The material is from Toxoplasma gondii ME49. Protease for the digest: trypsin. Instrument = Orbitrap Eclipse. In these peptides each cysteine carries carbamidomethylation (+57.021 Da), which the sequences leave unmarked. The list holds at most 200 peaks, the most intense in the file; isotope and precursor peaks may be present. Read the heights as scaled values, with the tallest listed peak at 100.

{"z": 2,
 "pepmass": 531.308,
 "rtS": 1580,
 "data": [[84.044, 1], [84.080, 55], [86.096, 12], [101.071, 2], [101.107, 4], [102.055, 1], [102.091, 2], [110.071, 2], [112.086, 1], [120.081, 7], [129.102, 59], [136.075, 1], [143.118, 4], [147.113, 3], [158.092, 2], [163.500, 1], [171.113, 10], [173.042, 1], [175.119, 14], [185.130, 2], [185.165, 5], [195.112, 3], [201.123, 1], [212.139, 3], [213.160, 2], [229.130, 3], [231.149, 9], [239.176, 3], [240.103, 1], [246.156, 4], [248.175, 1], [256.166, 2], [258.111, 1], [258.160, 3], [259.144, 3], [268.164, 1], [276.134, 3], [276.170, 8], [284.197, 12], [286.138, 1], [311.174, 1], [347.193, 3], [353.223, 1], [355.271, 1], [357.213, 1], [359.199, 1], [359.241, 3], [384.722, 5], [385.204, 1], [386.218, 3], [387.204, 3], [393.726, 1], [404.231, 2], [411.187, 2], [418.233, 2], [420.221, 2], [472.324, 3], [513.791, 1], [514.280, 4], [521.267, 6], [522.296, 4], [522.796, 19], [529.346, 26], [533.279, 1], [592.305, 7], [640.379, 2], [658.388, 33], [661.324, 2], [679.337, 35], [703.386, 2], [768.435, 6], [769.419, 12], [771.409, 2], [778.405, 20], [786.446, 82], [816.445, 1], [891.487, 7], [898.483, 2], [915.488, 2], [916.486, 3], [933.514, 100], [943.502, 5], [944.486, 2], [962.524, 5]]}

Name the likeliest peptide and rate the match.
KFQEGLIAR
Confidence: very strong

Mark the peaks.
175.119 y1 +R; 246.156 y2 +A; 359.241 y3 +I; 472.324 y4 +L; 529.346 y5 +G; 658.388 y6 +E; 786.446 y7 +Q; 393.726 y7++; 933.514 y8 +F; 276.170 b2 +KF; 404.231 b3 +Q; 158.092 y1-NH3; 229.130 y2-NH3; 640.379 y6-H2O; 768.435 y7-H2O; 769.419 y7-NH3; 384.722 y7-H2O++; 916.486 y8-NH3; 258.160 b2-H2O; 259.144 b2-NH3; 386.218 b3-H2O; 387.204 b3-NH3; 101.107 a1; 248.175 a2; 522.796 parent-NH3++; 143.118 int. GL-CO; 171.113 int. GL; 185.130 int. IA; 258.111 int. QE; 276.134 int. FQ; 284.197 int. GLI; 84.044 E-H2O immonium; 84.080 K-NH3 immonium; 86.096 L/I immonium; 101.071 Q immonium; 102.055 E immonium; 112.086 R-NH3 immonium; 120.081 F immonium

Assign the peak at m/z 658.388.
m/z 658.388 corresponds to y6, i.e. the last 6 residues (EGLIAR), charge 1+.

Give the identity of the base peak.
The ion at m/z 933.514 is y8, corresponding to the last 8 residues (FQEGLIAR), charge 1+.

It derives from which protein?
ribose-phosphate diphosphokinase (TGME49_220100, S8F5K6), residues 414 to 422.